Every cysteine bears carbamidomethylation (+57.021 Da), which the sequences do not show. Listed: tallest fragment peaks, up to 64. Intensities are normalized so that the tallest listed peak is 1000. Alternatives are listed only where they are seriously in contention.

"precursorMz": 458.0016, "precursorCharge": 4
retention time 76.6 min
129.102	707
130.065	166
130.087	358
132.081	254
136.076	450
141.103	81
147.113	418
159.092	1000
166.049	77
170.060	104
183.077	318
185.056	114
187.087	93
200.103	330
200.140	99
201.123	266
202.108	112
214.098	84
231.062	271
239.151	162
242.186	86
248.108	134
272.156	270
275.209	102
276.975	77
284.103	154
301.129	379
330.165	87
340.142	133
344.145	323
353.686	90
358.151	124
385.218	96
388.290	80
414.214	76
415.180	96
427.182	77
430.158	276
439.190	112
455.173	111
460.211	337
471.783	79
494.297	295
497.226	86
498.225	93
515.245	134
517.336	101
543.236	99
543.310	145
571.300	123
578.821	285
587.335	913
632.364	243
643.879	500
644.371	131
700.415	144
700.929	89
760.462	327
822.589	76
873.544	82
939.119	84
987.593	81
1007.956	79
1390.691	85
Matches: {"AQN(deam)DLIWNIKDELKK": "98%"}
Molecular formula: C82H133N21O26 | Bonds covered: 12 of 14 | Observed mass: 1827.977 Da | Residues the ladder does not order: A1-Q2, N3-D4
Fragment ions: y1-18 at 129.10, y1-17 at 130.09, y1 at 147.11, imm W at 159.09, b2-17 at 183.08, b2 at 200.10, internal N(deam)D at 231.06, internal IK at 242.19, y2 at 275.21, internal WN at 301.13, internal N(deam)DL at 344.15, y3 at 388.29, internal IWN at 414.21, b4 at 430.16, y8^2 at 494.30, a5 at 515.25, y4 at 517.34, b5 at 543.24, y9-17^2 at 578.82, y9^2 at 587.34, y5 at 632.36, y10^2 at 643.88, y11^2 at 700.42, y6 at 760.46, y7 at 873.54, y8 at 987.59

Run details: The sample originates from Homo sapiens. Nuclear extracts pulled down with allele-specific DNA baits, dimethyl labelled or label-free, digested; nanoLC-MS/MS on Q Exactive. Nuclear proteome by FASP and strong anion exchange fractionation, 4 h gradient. Peptides were generated by digestion with trypsin. Note that fragmentation was by HCD.